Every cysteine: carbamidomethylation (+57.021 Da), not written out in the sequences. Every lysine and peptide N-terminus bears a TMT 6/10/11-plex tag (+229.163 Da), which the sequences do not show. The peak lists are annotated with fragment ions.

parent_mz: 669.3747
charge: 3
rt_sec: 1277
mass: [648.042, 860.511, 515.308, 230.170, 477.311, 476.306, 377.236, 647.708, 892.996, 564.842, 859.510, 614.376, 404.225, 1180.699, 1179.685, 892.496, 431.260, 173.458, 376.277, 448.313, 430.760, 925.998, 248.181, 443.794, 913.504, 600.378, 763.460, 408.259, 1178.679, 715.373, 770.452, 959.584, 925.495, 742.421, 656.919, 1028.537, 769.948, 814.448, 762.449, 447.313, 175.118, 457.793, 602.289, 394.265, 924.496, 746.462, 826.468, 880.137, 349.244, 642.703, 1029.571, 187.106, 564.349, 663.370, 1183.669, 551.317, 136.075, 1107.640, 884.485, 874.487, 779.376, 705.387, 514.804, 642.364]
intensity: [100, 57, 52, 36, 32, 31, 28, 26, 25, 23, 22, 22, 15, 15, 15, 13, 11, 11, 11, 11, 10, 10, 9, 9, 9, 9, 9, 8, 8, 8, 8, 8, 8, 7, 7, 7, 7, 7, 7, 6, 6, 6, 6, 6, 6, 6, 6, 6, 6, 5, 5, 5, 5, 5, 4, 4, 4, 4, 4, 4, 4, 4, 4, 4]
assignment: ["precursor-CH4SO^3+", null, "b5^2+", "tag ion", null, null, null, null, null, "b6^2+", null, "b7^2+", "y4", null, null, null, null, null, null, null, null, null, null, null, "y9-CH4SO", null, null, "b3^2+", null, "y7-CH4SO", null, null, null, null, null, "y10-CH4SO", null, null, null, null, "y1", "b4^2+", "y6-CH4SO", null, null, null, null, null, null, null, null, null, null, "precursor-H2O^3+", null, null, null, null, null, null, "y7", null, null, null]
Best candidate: KNNVDVVIM(+15.99)DTAGR - almost certain
PTMs: oxidation on M9; Mass error: -0.5 ppm; Share of listed intensity explained: 37%; Cleavages seen: 7 of 13; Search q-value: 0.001; Measured neutral mass: 2005.102 Da

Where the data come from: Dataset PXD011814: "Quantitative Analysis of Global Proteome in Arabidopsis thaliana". Sample: Arabidopsis thaliana. Experimental condition: material: seedling. Digest: trypsin. Acquisition: HCD on Q Exactive.